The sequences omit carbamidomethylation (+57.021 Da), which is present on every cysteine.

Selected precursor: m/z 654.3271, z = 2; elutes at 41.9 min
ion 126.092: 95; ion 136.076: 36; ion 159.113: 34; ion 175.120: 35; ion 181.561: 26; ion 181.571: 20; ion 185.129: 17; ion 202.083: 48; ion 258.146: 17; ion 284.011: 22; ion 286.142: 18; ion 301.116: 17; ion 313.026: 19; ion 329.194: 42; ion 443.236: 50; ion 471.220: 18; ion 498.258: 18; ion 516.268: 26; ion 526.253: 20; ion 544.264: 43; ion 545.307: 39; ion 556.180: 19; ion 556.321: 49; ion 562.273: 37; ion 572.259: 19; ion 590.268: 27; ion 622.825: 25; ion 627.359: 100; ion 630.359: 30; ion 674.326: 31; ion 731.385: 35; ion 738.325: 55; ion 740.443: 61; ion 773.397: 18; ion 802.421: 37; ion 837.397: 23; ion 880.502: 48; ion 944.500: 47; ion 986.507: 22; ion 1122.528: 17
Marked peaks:
- y_1 +R, 175.120
- y_5, 545.307
- y_6 +W, 731.385
- y_7 +A, 802.421
- b_2 +K(ac)S, 258.146
- y_9-CH4SO, 986.507
- Imm-K(ac)-NH3, 126.092
Peptide call: K(ac)STM(ox)AWGLEAR [fairly high, 90%]
Modified residues: acetylation on K1 and oxidation on M4
Calculated monoisotopic mass: 1306.6340 Da
Error: +4.3 ppm
Backbone bonds with an ion: 5 of 10
Neutral mass: 1306.640 Da
Cleavage: one end was not made by the enzyme
Residues whose order the peaks leave open: K1-S2, T3-M4, G7-A10

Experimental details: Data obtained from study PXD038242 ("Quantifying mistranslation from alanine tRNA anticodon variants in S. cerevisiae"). This sample is of Saccharomyces cerevisiae origin. Conditions of this sample: material: cells; medium: medium lacking leucine and uracil. The digestion used trypsin. Recorded with HCD fragmentation (instrument: Orbitrap Eclipse).